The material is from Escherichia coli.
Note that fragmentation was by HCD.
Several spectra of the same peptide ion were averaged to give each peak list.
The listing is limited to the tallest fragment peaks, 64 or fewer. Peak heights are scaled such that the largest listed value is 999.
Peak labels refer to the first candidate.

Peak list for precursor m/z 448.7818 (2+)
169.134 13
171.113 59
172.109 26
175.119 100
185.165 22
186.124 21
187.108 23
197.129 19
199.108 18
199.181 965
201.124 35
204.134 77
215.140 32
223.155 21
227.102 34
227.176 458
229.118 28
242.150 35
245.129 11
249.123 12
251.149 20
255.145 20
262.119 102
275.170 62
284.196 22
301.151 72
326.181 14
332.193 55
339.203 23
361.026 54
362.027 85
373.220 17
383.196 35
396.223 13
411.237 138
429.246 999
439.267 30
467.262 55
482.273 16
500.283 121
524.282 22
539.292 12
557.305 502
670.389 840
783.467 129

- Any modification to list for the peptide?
  No modification to report.

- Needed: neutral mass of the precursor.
  Mass (neutral) 895.549 Da, computed as (m/z − 1.00728) × 2.

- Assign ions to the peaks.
  y(2) at 204.134, y(3) at 275.170, y(4) at 332.193, y(5) at 429.246, y(6) at 500.283, y(7) at 557.305, y(8) at 670.389, y(9) at 783.467, b(2) at 227.176, y(2)-H2O at 186.124, y(2)-NH3 at 187.108, a(2) at 199.181, int LG at 171.113, int LGA at 242.150, int LLG at 284.196, int LGAP at 339.203

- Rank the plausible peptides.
    ILLGAPGAGK	99%

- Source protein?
  Adenylate kinase (adk, P69441), residues 4 to 13.

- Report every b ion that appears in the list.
  b2.